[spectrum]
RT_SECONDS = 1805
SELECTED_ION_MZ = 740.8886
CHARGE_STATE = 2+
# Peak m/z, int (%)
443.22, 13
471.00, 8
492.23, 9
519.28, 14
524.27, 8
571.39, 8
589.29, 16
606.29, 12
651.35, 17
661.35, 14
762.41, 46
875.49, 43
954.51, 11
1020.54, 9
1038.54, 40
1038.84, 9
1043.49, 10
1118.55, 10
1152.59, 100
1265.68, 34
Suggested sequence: NTLNYLTAASAVKD
Confidence: 0.99
Also possible: none
Chemical formula: C64H105N17O23; Monoisotopic mass: 1479.7569 Da; Precursor error: +3.9 ppm; Intensity explained: 75%; Bonds covered: 7 of 13; Observed mass: 1479.763 Da
Interpreted peaks:
m/z 519.28: y5
m/z 661.35: y7
m/z 762.41: y8
m/z 875.49: y9
m/z 1038.54: y10
m/z 1152.59: y11
m/z 1265.68: y12
m/z 443.22: b4
m/z 606.29: b5
m/z 1020.54: y10-18

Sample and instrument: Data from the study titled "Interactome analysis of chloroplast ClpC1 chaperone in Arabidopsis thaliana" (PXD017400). The sample is from Arabidopsis thaliana. Sample details: material: rosette leaf, StrepTactin affinity eluate. Protease used: trypsin. Source instrument: Q Exactive.